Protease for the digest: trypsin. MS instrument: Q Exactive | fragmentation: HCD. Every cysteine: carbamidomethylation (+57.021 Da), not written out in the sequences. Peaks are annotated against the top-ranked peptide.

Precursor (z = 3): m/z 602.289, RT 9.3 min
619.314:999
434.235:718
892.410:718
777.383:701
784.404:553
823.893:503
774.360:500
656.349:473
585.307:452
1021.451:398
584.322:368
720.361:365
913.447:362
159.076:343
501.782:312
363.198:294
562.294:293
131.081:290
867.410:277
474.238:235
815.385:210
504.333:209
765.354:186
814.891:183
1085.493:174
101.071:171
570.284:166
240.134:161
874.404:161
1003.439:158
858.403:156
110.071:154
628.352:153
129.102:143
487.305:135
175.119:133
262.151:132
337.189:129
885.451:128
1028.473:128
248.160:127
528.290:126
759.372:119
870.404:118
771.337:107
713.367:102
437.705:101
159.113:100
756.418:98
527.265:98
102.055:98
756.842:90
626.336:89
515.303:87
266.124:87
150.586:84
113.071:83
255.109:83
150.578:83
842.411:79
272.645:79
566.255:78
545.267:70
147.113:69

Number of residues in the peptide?
A total of 18 residues.

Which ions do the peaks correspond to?
- 175.12: y1
- 262.15: y2
- 363.20: y3
- 434.24: y4
- 562.29: y5
- 619.31: y6
- 720.36: y7
- 777.38: y8
- 892.41: y9
- 1021.45: y10
- 774.36: y15^2+
- 823.89: y16^2+
- 867.41: y17^2+
- 159.08: b2
- 528.29: b5
- 585.31: b6
- 656.35: b7
- 784.40: b8
- 913.45: b9
- 1028.47: b10
- 1085.49: b11
- 545.27: y5-NH3
- 272.65: y5-H2O^2+
- 759.37: y8-H2O
- 874.40: y9-H2O
- 437.71: y9-H2O^2+
- 1003.44: y10-H2O
- 566.26: y11-H2O^2+
- 765.35: y15-H2O^2+
- 814.89: y16-H2O^2+
- 815.39: y16-NH3^2+
- 858.40: y17-H2O^2+
- 240.13: b3-H2O
- 131.08: a2
- 628.35: a7
- 885.45: a9
- 101.07: imm Q
- 102.06: imm E

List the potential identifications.
1) ASVNRGAQEN[+0.9840]GTGQATSR (confident, 99%)

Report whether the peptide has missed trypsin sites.
Total missed: 1 (after R5).

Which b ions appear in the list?
b2, b5, b6, b7, b8, b9, b10 and b11.

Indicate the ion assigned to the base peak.
That's y6 at m/z 619.314, in other words the last 6 residues (GQATSR), charge 1+.